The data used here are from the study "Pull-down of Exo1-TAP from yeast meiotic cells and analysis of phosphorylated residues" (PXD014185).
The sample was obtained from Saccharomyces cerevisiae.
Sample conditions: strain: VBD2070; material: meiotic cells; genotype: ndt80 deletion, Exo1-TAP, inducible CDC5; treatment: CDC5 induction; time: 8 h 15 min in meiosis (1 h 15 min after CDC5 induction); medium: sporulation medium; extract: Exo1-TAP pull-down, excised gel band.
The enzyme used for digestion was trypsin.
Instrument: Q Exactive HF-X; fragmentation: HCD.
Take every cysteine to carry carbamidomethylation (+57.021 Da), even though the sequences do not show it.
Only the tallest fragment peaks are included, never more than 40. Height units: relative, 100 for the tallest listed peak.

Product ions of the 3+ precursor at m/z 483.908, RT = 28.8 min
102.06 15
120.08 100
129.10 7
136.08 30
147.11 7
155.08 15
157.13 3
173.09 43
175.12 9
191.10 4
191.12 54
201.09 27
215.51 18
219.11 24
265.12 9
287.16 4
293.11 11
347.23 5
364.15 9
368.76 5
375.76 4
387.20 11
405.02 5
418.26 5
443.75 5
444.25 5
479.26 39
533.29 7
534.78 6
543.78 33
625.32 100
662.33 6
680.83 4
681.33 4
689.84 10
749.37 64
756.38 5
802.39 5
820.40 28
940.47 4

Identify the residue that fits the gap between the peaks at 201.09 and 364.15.
The gap comes to 163.06. The residue that fits is tyrosine (Y), residue mass 163.06.

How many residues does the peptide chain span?
12 residues in total.

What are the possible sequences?
AEYEALAEQNRR [high, 99%]

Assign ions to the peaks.
E immonium at 102.06, Y immonium at 136.08, a2 at 173.09, y1 at 175.12, b2 at 201.09, int. EY-CO at 265.12, y4(2+) at 287.16, int. EY at 293.11, b3 at 364.15, y6(2+) at 387.20, y7(2+) at 443.75, y8(2+) at 479.26, y9-H2O(2+) at 534.78, y9(2+) at 543.78, y10(2+) at 625.32, y11-H2O(2+) at 680.83, y11-NH3(2+) at 681.33, y11(2+) at 689.84, y6-NH3 at 756.38

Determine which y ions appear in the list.
y1, y4, y6, y7, y8, y9, y10 and y11.